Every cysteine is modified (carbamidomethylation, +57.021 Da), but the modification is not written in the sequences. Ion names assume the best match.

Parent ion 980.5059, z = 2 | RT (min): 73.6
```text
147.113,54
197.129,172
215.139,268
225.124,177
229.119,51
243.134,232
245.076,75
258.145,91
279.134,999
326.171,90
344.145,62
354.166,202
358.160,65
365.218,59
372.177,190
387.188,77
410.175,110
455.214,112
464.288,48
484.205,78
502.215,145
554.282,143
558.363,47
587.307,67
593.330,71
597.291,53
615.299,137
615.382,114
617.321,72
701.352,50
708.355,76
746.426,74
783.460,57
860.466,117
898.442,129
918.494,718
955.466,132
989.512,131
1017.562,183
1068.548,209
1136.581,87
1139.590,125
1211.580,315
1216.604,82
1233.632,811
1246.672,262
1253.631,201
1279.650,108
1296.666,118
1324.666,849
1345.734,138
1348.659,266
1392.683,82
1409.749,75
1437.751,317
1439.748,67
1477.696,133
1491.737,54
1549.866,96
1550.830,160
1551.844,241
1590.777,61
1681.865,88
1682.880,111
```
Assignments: 279.134 -> y2 +PY, 410.175 -> y3 +M, 898.442 -> b9, 955.466 -> b10 +G, 1068.548 -> b11 +L, 1139.590 -> b12 +A, 1253.631 -> b13 +N, 1324.666 -> b14 +A, 1437.751 -> b15 +I, 1550.830 -> b16 +L, 1681.865 -> b17 +M, 1439.748 -> y14-NH3, 1296.666 -> a14, 1409.749 -> a15, 258.145 -> int. GVT, 1551.844 -> b16 13C, 1682.880 -> b17 13C
Matches:
- IGGEFGVTHGLANAILMPY - 99%
Formula: C90H138N22O25S | Calculated mass: 1958.9924 Da | Precursor error: +2.5 ppm | Bonds covered: 9 of 18 | Neutral mass: 1958.997 Da | Specificity: one end was not made by the enzyme

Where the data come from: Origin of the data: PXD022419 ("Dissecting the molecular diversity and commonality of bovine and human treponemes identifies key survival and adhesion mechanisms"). The sample: organism: Treponema phagedenis; material: cell pellet. Digestion protease: trypsin. These spectra were measured on Q Exactive.